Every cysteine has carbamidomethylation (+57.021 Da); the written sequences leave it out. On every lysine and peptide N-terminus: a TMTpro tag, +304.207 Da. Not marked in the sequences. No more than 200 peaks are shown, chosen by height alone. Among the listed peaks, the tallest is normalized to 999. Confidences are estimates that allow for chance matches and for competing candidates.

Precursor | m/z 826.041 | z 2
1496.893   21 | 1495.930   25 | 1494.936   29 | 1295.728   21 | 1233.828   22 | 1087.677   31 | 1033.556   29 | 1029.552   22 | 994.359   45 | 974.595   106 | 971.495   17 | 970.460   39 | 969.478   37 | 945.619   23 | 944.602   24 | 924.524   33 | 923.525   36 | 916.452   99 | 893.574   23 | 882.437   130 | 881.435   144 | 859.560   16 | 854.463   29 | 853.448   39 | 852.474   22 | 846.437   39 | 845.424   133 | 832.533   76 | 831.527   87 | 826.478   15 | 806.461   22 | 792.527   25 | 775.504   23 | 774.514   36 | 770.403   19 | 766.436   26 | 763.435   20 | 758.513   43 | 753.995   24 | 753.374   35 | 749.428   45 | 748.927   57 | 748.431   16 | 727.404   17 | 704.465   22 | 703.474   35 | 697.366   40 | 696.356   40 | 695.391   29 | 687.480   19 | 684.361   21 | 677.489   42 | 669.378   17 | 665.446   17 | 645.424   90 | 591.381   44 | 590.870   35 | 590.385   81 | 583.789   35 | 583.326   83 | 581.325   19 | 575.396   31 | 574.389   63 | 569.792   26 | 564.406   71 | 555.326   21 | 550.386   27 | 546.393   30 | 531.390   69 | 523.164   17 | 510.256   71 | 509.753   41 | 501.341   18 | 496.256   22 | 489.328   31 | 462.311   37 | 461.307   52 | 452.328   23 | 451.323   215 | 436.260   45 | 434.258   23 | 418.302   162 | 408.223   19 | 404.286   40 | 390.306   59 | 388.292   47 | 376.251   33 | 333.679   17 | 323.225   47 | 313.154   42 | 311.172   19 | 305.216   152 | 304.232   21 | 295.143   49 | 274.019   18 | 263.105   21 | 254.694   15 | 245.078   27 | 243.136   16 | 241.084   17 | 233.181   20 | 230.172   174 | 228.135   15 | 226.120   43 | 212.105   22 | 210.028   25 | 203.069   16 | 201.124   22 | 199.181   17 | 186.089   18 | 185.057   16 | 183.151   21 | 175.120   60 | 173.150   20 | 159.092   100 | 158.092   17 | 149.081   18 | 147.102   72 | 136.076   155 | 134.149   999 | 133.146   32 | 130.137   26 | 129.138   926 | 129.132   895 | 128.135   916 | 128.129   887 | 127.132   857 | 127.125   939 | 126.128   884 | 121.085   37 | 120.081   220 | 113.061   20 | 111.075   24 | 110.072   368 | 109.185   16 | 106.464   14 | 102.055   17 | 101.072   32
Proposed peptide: LINLTDILK 99%
Molecular formula: C64[13C]14H137N13[15N]4O20
Theoretical neutral mass: 1650.0577 Da
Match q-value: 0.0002
Taxon: Mus musculus
Neutral mass: 1650.067 Da
Ions assigned: 126.128 reporter ion | 127.125 reporter ion | 127.132 reporter ion | 128.129 reporter ion | 128.135 reporter ion | 129.132 reporter ion | 129.138 reporter ion | 130.137 reporter ion | 133.146 reporter ion | 134.149 reporter ion | 305.216 cleaved tag | 390.306 a1+ | 418.302 b1+ | 451.323 y1+ | 452.328 y1+ isotope | 531.390 b2+ | 564.406 y2+ | 645.424 b3+ | 677.489 y3+ | 758.513 b4+ | 774.514 y4-H2O+ | 775.504 y4-NH3+ | 792.527 y4+ | 859.560 b5+ | 893.574 y5+ | 974.595 b6+ | 1087.677 b7+

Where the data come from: The material is from Mus musculus. The sample: material: medial prefrontal cortex. The digest was prepared with trypsin. What were the spectra measured on? Orbitrap Fusion Lumos.